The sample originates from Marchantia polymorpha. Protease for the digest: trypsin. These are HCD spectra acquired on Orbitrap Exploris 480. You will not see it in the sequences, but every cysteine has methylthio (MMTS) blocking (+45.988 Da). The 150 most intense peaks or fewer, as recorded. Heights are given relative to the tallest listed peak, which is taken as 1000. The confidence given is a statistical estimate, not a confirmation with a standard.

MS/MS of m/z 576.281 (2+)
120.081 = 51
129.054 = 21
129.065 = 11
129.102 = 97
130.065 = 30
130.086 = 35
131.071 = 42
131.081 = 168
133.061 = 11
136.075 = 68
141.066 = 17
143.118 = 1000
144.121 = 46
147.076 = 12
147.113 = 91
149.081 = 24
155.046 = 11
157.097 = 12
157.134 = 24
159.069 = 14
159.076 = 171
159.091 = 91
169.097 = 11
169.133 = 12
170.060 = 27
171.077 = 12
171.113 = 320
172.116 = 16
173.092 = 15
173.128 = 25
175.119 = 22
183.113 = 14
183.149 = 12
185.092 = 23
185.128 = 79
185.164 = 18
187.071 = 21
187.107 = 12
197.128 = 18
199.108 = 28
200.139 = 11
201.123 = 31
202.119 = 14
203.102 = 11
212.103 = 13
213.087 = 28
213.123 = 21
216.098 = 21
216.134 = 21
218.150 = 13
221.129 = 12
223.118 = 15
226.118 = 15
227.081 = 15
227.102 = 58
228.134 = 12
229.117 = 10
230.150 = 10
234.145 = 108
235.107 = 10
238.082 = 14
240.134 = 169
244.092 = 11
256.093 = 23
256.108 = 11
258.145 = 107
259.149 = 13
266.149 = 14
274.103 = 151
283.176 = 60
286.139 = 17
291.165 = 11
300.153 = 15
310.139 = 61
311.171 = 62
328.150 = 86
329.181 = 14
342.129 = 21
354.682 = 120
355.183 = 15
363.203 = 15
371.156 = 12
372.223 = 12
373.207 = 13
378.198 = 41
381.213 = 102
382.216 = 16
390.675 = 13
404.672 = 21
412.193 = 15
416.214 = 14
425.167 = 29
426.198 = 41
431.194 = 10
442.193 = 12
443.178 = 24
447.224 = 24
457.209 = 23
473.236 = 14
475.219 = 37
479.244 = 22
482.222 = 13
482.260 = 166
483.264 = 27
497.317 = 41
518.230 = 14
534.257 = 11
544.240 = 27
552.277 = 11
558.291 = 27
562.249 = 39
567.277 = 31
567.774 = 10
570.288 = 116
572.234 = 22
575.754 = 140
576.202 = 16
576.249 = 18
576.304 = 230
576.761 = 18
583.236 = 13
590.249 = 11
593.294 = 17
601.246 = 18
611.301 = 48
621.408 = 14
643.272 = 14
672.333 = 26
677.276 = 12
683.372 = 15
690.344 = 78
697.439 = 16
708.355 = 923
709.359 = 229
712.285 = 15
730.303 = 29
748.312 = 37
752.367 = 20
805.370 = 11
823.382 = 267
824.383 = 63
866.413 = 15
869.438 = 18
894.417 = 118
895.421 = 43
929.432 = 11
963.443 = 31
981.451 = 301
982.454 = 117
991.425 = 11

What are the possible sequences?
GLSADPETFSK
Estimated confidence: very strong, 99%

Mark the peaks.
a_2 143.118, y_6 708.355, b_2 171.113, y_9 981.451, y_7 823.382, y_6 isotope 709.359, internal-SA 159.076, b_3-H2O 240.134, internal-SA-CO 131.081, y_4 482.260, internal-SAD 274.103, y_6++ 354.682, y_8 894.417, y_9 isotope 982.454, y_2 234.145, b_3 258.145, y_3 381.213, y_1-H2O 129.102, y_1 147.113, internal-PET 328.150, y_6-H2O 690.344, y_7 isotope 824.383, b_4-H2O 311.171, internal-PET-H2O 310.139, internal-PE 227.102, imm F 120.081, y_5 611.301, a_2 isotope 144.121, y_8 isotope 895.421, b_5-H2O 426.198, internal-PETFS 562.249, internal-PETF 475.219, y_1-NH3 130.086, y_9-H2O 963.443, internal-LS 201.123, parent-H2O++ 567.277, internal-DP 213.087, internal-PE-CO 199.108, y_4 isotope 483.264, internal-LS-CO 173.128, internal-DPET 443.178, internal-SAD-H2O 256.093, internal-DP-CO 185.092, internal-DPE 342.129, internal-AD 187.071, y_2-H2O 216.134, y_5-H2O 593.294, internal-SA-H2O 141.066, y_3 isotope 382.216, b_2 isotope 172.116, y_7++ 412.193, y_3-H2O 363.203, y_6++ isotope 355.183, internal-LS-H2O 183.113, b_4 329.181, b_3 isotope 259.149, y_9-H2O++ 482.222, internal-SADP 371.156, y_7-H2O 805.370, parent-H2O++ isotope 567.774, a_3 230.150, internal-FS 235.107

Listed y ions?
y1, y2, y3, y4, y5, y6, y7, y8 and y9.

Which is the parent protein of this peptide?
Chlorophyll a-b binding protein, chloroplastic (AXG93_2886s1110, A0A176WMR9), residues 85 to 95.